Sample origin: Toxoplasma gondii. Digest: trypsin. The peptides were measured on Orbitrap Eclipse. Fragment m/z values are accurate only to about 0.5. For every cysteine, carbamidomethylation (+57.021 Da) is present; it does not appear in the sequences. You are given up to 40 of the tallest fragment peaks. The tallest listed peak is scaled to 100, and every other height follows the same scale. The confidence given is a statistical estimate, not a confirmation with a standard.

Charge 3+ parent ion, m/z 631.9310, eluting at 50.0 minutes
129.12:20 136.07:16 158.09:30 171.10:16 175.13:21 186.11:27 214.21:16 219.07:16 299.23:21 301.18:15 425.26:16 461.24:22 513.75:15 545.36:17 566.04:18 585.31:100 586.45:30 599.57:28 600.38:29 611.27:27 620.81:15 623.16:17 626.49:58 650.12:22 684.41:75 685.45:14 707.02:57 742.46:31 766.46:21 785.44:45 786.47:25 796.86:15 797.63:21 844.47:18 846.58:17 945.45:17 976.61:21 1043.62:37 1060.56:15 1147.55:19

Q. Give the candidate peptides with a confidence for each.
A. NALETSMSDCTVCYSR (confidence 99%)

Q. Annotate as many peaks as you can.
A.
136.07,imm Y
158.09,a2 or y1-NH3
175.13,y1
186.11,b2
299.23,b3
425.26,y3
585.31,y4
586.45,y4 isotope
684.41,y5
685.45,y5 isotope
785.44,y6
786.47,y6 isotope
945.45,y7
1060.56,y8
1147.55,y9

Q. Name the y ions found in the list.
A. y1, y3, y4, y5, y6, y7, y8 and y9.

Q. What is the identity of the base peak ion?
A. The peak at m/z 585.31 comes from y4, that is, the last 4 residues (CYSR), charge 1+.